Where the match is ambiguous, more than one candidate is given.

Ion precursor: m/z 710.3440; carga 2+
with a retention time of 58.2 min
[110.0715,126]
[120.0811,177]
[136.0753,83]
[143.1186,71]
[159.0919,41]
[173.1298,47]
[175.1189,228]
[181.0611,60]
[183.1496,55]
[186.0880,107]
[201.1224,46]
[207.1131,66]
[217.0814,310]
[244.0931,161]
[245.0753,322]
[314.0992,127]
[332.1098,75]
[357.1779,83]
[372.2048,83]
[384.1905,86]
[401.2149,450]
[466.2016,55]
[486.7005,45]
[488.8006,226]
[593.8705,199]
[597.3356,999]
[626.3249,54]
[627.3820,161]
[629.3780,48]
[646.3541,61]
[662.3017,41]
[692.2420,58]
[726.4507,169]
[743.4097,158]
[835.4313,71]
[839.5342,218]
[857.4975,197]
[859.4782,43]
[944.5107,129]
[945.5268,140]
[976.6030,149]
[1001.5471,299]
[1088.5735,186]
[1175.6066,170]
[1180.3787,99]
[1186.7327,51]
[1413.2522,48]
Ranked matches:
- DESSGSFLPVPER (prob. 99%)
Molecular formula: C61H94N16O23
Precursor error: +4.0 ppm
Matched intensity: 55%
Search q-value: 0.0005
Protein match: Collagen alpha-1(VII) chain (COL7A1, Q02388)
Protein's organism: Homo sapiens
Neutral mass: 1418.673 Da
Stretches of unproven order: D1-E2, F7-L8, P9-V10, P11-E12
Identified fragments:
175.1189: y1
401.2149: y3
597.3356: y5
857.4975: y7
944.5107: y8
1001.5471: y9
1088.5735: y10
1175.6066: y11
245.0753: b2
332.1098: b3
384.1905: y3-NH3
314.0992: b3-H2O
217.0814: a2
120.0811: imm(F)

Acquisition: This sample is of Homo sapiens origin. The peptides result from digestion with trypsin. The fragmentation method was HCD, and the measurements were made on Orbitrap Exploris 480.